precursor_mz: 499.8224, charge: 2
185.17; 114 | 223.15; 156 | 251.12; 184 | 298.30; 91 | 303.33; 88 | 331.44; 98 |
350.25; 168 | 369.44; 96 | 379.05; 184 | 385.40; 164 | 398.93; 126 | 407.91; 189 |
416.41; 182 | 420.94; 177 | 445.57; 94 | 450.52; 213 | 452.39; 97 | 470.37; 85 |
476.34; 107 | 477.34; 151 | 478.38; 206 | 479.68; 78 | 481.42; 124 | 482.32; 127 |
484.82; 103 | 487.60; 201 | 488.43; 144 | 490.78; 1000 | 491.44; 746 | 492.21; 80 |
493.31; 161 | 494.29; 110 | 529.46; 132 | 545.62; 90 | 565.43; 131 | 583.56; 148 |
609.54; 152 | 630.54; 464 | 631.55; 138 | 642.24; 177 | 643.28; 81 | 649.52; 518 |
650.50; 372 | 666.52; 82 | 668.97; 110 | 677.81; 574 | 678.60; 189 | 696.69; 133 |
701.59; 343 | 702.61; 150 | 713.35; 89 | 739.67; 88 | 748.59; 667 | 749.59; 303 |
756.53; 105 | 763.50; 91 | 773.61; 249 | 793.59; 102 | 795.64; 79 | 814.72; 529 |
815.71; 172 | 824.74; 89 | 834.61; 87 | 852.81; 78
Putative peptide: IALATILQR
Assignment confidence: confident
Alternatives: none in contention
Modifications: none
Molecular formula: C45H83N13O12
Intensity explained: 35%
Bonds covered: 7 of 8
Precursor neutral mass: 997.630 Da
Order not fixed by the main ion series: I1-A2
Peak labels:
185.17; 114 [b2] | 223.15; 156 [?] | 251.12; 184 [?] | 298.30; 91 [b3] | 303.33; 88 [y2] | 331.44; 98 [?] |
350.25; 168 [?] | 369.44; 96 [b4] | 379.05; 184 [?] | 385.40; 164 [?] | 398.93; 126 [?] | 407.91; 189 [y7²⁺] |
416.41; 182 [y3] | 420.94; 177 [?] | 445.57; 94 [?] | 450.52; 213 [?] | 452.39; 97 [b5-H2O] | 470.37; 85 [b5] |
476.34; 107 [?] | 477.34; 151 [?] | 478.38; 206 [?] | 479.68; 78 [?] | 481.42; 124 [?] | 482.32; 127 [?] |
484.82; 103 [?] | 487.60; 201 [?] | 488.43; 144 [?] | 490.78; 1000 [precursor-H2O²⁺] | 491.44; 746 [?] | 492.21; 80 [?] |
493.31; 161 [?] | 494.29; 110 [?] | 529.46; 132 [y4] | 545.62; 90 [?] | 565.43; 131 [b6-H2O] | 583.56; 148 [b6] |
609.54; 152 [?] | 630.54; 464 [y5] | 631.55; 138 [y5 isotope] | 642.24; 177 [?] | 643.28; 81 [?] | 649.52; 518 [?] |
650.50; 372 [?] | 666.52; 82 [?] | 668.97; 110 [?] | 677.81; 574 [?] | 678.60; 189 [?] | 696.69; 133 [b7] |
701.59; 343 [y6] | 702.61; 150 [y6 isotope] | 713.35; 89 [?] | 739.67; 88 [?] | 748.59; 667 [?] | 749.59; 303 [?] |
756.53; 105 [?] | 763.50; 91 [?] | 773.61; 249 [?] | 793.59; 102 [?] | 795.64; 79 [?] | 814.72; 529 [y7] |
815.71; 172 [y7 isotope] | 824.74; 89 [b8] | 834.61; 87 [?] | 852.81; 78 [?]

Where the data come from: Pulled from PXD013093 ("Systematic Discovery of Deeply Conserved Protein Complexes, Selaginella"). The material is from Selaginella moellendorffii. The sample: run type: fraction series; material: green tissue; extract: native protein extract, size exclusion chromatography; fraction: SEC fraction 20. The protease here was trypsin. Spectrometer: Orbitrap Fusion Lumos. MS2 resolution: low (0.5 m/z tolerance).